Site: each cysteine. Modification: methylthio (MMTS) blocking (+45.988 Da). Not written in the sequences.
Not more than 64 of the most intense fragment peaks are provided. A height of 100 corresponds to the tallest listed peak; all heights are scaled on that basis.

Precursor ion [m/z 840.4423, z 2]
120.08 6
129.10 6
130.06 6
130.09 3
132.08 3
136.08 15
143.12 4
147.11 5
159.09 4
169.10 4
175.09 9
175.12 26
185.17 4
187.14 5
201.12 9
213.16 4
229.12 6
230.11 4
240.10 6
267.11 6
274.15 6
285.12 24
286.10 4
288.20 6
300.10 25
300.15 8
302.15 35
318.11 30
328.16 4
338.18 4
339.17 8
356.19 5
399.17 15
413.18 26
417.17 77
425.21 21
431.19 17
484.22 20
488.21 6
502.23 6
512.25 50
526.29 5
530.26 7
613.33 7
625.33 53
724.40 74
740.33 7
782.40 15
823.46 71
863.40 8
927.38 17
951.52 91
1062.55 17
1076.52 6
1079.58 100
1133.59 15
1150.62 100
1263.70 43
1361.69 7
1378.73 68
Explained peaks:
y1 175.12
y2 338.18
y3 425.21
y4 512.25
y5 625.33
y6 724.40
y7 823.46
y8 951.52
y9 1079.58
y10 1150.62
y11 1263.70
y12 1378.73
b2 302.15
b3 417.17
b4 530.26
y9-NH3 1062.55
y10-NH3 1133.59
y12-NH3 1361.69
y13-NH3++ 782.40
b3-H2O 399.17
a2 274.15
int(VL-CO) 185.17
int(LS) 201.12
int(VL) 213.16
int(DL) 229.12
int(DLA) 300.15
int(W[Oxidation]D) 318.11
int(AQQ) 328.16
int(QQV) 356.19
int(W[Oxidation]DL) 431.19
int(W[Oxidation]DLA) 502.23
imm. Y 136.08
imm. W 159.09
Proposed sequence: VW[Oxidation]DLAQQVVLSSYR 75%

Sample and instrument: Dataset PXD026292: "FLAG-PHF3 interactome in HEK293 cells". Sample origin: Homo sapiens. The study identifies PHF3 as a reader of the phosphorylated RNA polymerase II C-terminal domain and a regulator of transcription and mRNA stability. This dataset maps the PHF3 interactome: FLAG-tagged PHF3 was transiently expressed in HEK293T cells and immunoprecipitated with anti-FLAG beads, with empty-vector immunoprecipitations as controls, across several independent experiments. Recorded for this sample: strain: HEK293T; material: cells (anti-FLAG immunoprecipitate); treatment: empty vector control; time: 48 h after transfection; extract: glycine eluate, trypsin digest. For digestion, trypsin was used. Instrument: Q Exactive; fragmentation: HCD.